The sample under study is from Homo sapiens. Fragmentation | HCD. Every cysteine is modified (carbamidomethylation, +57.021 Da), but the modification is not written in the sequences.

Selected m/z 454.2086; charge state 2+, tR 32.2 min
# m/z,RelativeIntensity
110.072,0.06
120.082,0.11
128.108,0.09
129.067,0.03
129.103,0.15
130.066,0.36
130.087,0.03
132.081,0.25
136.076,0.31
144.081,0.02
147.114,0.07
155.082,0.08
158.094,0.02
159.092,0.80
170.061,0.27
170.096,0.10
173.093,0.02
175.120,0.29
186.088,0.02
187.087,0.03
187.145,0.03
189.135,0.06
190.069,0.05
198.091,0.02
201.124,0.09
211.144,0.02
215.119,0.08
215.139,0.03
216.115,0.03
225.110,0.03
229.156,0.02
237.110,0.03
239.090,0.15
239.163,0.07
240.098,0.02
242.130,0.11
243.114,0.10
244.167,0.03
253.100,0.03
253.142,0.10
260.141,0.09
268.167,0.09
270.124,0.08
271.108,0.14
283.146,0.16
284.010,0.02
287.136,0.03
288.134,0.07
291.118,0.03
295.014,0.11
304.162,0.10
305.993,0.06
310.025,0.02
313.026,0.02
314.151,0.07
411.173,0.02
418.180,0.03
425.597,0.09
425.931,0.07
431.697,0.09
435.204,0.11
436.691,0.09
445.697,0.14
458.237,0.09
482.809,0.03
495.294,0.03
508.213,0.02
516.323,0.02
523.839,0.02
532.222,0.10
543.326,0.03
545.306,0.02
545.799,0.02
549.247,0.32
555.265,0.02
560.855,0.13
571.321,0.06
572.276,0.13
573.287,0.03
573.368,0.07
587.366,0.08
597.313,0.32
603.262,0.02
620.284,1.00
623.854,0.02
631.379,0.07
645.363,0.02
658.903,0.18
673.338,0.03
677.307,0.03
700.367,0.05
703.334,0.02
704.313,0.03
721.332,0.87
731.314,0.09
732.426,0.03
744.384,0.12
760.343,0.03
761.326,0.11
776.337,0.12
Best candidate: WTANMER
Confidence: near certain, 99%
Calculated mass: 906.4018 Da; Error: +0.9 ppm; Bond coverage: 6 of 6; Order taken from the database: none
Labelled peaks: 175.120 y1 | 304.162 y2 | 435.204 y3 | 549.247 y4 | 620.284 y5 | 721.332 y6 | 288.134 b2 | 158.094 y1-NH3 | 287.136 y2-NH3 | 418.180 y3-NH3 | 532.222 y4-NH3 | 603.262 y5-NH3 | 270.124 b2-H2O | 260.141 a2 | 445.697 p-NH3^2+ | 159.092 imm W